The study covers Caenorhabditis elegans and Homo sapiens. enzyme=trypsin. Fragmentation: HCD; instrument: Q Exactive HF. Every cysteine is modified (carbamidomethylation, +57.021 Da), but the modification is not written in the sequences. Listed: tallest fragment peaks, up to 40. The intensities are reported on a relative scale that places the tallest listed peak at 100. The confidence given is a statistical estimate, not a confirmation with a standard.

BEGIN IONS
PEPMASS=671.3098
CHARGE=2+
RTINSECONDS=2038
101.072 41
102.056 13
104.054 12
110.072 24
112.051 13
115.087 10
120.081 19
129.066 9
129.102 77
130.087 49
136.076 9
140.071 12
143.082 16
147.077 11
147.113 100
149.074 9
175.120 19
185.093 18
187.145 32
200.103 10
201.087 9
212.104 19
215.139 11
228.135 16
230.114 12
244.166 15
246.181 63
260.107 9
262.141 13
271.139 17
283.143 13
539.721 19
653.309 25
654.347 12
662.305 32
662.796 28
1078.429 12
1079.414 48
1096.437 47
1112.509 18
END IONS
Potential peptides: none found